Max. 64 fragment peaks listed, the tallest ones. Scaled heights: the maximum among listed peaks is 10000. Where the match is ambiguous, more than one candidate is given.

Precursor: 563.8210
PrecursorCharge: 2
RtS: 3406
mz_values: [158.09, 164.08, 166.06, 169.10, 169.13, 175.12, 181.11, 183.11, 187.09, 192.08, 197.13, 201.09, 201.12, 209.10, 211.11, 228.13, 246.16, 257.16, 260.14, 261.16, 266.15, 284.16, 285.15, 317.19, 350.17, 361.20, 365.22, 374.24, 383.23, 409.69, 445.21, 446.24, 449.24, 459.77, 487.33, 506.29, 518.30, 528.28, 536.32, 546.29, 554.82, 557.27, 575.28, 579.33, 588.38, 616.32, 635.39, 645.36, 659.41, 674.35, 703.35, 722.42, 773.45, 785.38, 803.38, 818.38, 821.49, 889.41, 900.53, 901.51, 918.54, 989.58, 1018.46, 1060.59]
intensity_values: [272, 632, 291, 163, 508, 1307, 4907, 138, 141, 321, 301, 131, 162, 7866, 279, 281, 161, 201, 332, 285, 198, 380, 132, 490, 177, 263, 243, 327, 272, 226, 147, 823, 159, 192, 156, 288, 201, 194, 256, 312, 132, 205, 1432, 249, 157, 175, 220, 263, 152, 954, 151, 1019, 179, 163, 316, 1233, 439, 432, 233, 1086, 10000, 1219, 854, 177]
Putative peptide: HAPVSVYVVR (99%)
Modified residues: none; Molecular formula: C52H83N15O13; Explained intensity: 70%; Cleavages seen: 7 of 9; Protein match: Universal stress protein family protein (SPO2185, Q5LRE5)
Identified fragments:
918.54 y8+
209.10 b2+
181.11 a2+
175.12 y1+
989.58 y9+
901.51 y8-NH3+
722.42 y6+
169.13 PV-CO internal
821.49 y7+
284.16 PVS internal
546.29 PVSVY internal
197.13 PV internal
383.23 PVSV internal
158.09 y1-NH3+
645.36 PVSVYV internal
536.32 y4+
900.53 y8-H2O+
635.39 y5+
257.16 y2-NH3+
266.15 PVS-H2O internal
459.77 y8++
350.17 SVY internal
169.10 AP internal
449.24 VSVY internal
554.82 p-H2O++
Likely interfering peptide: FGRPSASDAEVEEAAR (3+, m/z 564.60): y2+ 246.16, y3+ 317.19, b3+ 361.20, y4+ 446.24, y5+ 575.28, b6+ 616.32, y6+ 674.35, b7+ 703.35, y7+ 803.38, b8+ 818.38, b9+ 889.41, b10+ 1018.46

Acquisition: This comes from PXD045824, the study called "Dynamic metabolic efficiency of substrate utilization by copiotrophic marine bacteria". Species in the dataset: Alteromonas macleodii and Ruegeria pomeroyi DSS-3. Experimental condition: strain: DSS-3; material: cells; medium: acetate. enzyme=trypsin. Analysis was carried out on Orbitrap Fusion.